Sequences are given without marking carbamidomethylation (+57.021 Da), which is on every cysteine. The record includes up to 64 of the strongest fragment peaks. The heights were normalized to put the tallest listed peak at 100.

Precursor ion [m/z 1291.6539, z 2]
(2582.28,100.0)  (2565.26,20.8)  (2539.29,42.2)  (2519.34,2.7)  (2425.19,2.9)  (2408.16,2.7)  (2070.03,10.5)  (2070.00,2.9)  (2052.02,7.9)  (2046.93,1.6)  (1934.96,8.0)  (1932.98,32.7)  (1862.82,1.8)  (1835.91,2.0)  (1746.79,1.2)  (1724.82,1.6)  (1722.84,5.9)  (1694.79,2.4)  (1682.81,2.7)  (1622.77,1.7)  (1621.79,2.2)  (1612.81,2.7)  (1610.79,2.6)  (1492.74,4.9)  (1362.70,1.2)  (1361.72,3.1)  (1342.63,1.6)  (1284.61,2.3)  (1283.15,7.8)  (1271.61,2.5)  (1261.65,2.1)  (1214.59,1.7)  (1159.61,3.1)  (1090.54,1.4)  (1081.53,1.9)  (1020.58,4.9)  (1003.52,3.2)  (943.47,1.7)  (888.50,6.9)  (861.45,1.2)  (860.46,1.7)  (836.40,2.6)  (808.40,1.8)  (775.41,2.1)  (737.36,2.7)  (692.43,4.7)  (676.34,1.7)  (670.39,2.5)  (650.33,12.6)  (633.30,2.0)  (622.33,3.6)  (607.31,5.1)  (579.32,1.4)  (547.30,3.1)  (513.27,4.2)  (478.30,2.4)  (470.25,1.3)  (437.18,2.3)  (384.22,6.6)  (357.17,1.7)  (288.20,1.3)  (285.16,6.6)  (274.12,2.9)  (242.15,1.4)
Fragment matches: 285.16 b(2)+; 288.20 y(2)+; 357.17 int QVE; 384.22 b(3)+; 513.27 b(4)+; 547.30 y(4)+; 622.33 y(11)-NH3++; 633.30 b(5)-NH3+; 650.33 b(5)+; 676.34 y(5)+; 775.41 y(6)+; 860.46 b(7)+; 888.50 y(7)+; 1003.52 y(8)+; 1090.54 b(9)+; 1159.61 y(10)+; 1283.15 parent-NH3++; 1361.72 y(12)+; 1492.74 y(13)+; 1621.79 y(14)+; 1694.79 b(15)+; 1722.84 y(15)+; 1835.91 y(16)+; 1932.98 y(17)+; 2052.02 y(18)-H2O+; 2070.03 y(18)+; 2408.16 b(21)+; 2582.28 parent+
Best candidate: (carb)-LQVEHPITEMTTGVDIVEQMIR
Confidence: 85%
Lower-ranked matches: anything else [15%]
Molecular formula: C110H184N30O37S2
Calculated monoisotopic mass: 2581.2880 Da
Mass error: +2.0 ppm
Matched intensity: 62%
Bond coverage: 17 of 21
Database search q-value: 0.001
Protein: Propionyl-CoA carboxylase alpha chain, mitochondrial (NEMVEDRAFT_v1g171935, A7SLP5)
Species: Nematostella vectensis
Precursor neutral mass: 2581.293 Da
Stretches of unproven order: L1-Q2, G13-V14, Q19-M20

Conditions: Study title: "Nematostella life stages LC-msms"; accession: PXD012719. This one is from Nematostella vectensis. The proteins underwent trypsin digestion. Analysis was carried out on Q Exactive. Fragment peaks have been charge-reduced to 1+ wherever their charge could be determined.